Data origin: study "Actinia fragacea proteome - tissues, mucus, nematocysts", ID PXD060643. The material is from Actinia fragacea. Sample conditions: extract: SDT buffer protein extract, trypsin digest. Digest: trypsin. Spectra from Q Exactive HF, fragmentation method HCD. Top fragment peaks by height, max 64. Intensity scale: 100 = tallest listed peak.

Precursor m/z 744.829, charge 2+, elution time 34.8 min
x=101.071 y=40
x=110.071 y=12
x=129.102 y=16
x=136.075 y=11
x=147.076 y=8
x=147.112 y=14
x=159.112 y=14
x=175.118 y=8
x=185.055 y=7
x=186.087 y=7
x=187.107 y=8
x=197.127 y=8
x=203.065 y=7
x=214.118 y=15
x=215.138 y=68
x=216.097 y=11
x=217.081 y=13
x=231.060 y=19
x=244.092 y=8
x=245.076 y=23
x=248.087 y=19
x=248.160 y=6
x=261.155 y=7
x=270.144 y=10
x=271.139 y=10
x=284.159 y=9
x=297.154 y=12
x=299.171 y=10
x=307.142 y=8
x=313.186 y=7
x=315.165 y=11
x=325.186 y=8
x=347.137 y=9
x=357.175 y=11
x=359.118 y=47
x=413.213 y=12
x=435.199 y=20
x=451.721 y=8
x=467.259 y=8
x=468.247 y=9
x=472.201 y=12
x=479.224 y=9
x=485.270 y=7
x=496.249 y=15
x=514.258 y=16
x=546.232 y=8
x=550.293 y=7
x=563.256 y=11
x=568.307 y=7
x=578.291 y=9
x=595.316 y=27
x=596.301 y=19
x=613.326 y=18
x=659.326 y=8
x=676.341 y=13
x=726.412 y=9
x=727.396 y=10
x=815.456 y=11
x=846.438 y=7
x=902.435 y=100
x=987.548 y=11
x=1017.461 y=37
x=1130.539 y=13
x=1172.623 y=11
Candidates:
  DDQLDPELQGAC[Carbamidomethyl]K (fairly confident, 90%)
PTMs: carbamidomethylation on C12 | Elemental formula: C60H97N17O25S | Share of listed intensity explained: 43% | Source protein: Golgi apparatus protein 1-like isoform X1 (LOC116292546, A0A6P8HIS0) | Protein positions: 905-917 | Precursor neutral mass: 1487.643 Da | Order taken from the database: P6-E7, G10-A11
Annotation:
x=101.071 y=40 Q immonium
x=110.071 y=12 ?
x=129.102 y=16 y1-18
x=136.075 y=11 ?
x=147.076 y=8 ?
x=147.112 y=14 y1
x=159.112 y=14 ?
x=175.118 y=8 ?
x=185.055 y=7 ?
x=186.087 y=7 ?
x=187.107 y=8 ?
x=197.127 y=8 ?
x=203.065 y=7 a2
x=214.118 y=15 ?
x=215.138 y=68 ?
x=216.097 y=11 ?
x=217.081 y=13 ?
x=231.060 y=19 b2
x=244.092 y=8 ?
x=245.076 y=23 ?
x=248.087 y=19 ?
x=248.160 y=6 ?
x=261.155 y=7 ?
x=270.144 y=10 ?
x=271.139 y=10 ?
x=284.159 y=9 ?
x=297.154 y=12 ?
x=299.171 y=10 LQG internal
x=307.142 y=8 y2
x=313.186 y=7 ?
x=315.165 y=11 ?
x=325.186 y=8 ?
x=347.137 y=9 ?
x=357.175 y=11 DQL internal
x=359.118 y=47 b3
x=413.213 y=12 ?
x=435.199 y=20 y4
x=451.721 y=8 y8(2+)
x=467.259 y=8 ?
x=468.247 y=9 ?
x=472.201 y=12 b4
x=479.224 y=9 ?
x=485.270 y=7 ?
x=496.249 y=15 ?
x=514.258 y=16 ?
x=546.232 y=8 y5-17
x=550.293 y=7 ?
x=563.256 y=11 y5
x=568.307 y=7 ?
x=578.291 y=9 ?
x=595.316 y=27 ?
x=596.301 y=19 PELQGA internal
x=613.326 y=18 ?
x=659.326 y=8 ?
x=676.341 y=13 y6
x=726.412 y=9 ?
x=727.396 y=10 ?
x=815.456 y=11 ?
x=846.438 y=7 ?
x=902.435 y=100 y8
x=987.548 y=11 ?
x=1017.461 y=37 y9
x=1130.539 y=13 y10
x=1172.623 y=11 ?